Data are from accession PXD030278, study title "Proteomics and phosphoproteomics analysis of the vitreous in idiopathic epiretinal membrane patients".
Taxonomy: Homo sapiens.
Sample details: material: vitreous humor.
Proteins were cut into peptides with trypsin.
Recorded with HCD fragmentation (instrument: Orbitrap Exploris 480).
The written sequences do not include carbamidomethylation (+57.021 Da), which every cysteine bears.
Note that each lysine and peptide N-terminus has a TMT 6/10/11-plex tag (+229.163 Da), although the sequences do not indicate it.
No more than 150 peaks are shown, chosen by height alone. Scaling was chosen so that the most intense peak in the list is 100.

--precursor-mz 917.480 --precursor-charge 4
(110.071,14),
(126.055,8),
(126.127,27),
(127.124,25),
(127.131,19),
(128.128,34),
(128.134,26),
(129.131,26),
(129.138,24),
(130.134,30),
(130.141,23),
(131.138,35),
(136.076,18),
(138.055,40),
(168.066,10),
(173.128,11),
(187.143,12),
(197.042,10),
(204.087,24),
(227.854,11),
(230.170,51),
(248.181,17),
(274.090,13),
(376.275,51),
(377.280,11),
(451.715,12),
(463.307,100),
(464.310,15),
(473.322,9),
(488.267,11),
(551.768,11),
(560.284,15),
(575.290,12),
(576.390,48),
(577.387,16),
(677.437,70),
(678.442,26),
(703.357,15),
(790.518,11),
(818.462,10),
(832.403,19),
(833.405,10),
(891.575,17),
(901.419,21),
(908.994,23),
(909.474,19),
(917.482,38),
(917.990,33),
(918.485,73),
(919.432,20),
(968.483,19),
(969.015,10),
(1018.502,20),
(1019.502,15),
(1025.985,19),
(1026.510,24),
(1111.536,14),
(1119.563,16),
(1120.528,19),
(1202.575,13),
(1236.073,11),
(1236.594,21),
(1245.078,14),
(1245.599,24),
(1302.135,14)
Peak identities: 376.28 y1, 463.31 y2, 576.39 y3, 677.44 y4, 790.52 y5, 891.58 y6, 488.27 b3, 575.29 b4, 703.36 b5, 832.40 b6, 919.43 b7, 1018.50 b8, 1119.56 b9, 968.48 b14++, 1025.99 b15++, 1245.08 b19++, 901.42 b7-H2O, 1111.54 b17-NH3++, 1236.07 b19-H2O++, 1236.59 b19-NH3++, 136.08 Imm-Y, 230.17 cleaved tag, 126.13 reporter ion, 127.12 reporter ion, 127.13 reporter ion, 128.13 reporter ion, 128.13 reporter ion, 129.13 reporter ion, 129.14 reporter ion, 130.13 reporter ion, 130.14 reporter ion, 131.14 reporter ion, 377.28 y1 M+1, 464.31 y2 M+1, 678.44 y4 M+1, 833.41 b6 M+1, 1019.50 b8 M+1
Best candidate: SGNSQESVTEQDSKDSTYSLSSTLTLSK 0.90
Formula: C145[13C]12H259N36[15N]3O60 | Share of listed intensity explained: 64% | Bonds covered: 16 of 27 | Precursor neutral mass: 3665.891 Da | Termini: one end was not made by the enzyme | Residues the ladder does not order: S1-N3, E10-K14, S16-S19, L20-S22